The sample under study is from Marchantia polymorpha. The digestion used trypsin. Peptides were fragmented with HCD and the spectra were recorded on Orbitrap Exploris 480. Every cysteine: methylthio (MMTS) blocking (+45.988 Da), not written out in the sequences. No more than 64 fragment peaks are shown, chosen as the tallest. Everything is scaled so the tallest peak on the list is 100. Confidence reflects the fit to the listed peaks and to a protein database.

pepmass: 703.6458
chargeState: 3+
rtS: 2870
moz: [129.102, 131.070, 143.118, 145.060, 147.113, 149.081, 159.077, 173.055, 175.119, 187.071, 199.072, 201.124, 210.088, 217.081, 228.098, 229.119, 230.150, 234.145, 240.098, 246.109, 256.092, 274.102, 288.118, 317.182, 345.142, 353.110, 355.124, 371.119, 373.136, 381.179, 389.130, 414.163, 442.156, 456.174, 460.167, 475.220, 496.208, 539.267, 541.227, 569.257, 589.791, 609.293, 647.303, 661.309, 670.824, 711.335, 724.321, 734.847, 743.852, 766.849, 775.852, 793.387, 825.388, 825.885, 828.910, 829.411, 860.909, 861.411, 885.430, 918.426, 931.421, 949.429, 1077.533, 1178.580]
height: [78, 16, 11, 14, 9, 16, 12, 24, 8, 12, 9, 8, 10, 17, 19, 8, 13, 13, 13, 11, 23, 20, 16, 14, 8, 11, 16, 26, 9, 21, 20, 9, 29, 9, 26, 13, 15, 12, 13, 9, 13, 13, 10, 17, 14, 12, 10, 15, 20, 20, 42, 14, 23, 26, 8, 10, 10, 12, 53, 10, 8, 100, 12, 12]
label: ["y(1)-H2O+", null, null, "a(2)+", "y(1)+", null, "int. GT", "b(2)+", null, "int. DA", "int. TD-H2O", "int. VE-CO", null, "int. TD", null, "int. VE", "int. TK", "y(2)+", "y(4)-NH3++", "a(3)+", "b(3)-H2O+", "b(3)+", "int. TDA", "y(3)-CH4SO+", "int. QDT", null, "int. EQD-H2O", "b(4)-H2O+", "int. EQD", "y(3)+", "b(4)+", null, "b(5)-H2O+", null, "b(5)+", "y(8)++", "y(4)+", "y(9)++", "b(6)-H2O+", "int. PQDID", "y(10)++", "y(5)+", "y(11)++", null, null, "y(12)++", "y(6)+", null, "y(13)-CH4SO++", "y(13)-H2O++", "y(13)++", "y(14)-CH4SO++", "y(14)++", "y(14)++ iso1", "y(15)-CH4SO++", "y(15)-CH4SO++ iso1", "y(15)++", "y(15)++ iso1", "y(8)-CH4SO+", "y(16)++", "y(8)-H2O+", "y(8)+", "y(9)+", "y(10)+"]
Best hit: DGTDAVEQDTKPQDIDM(ox)SK (99%)
Elemental formula: C84H137N23O38S
Calculated mass: 2107.9216 Da
Backbone bonds with an ion: 16 of 18
Protein match: ABC transporter domain-containing protein (AXG93_4201s1400, A0A176WB83)
Location: 299-317
Neutral mass: 2107.916 Da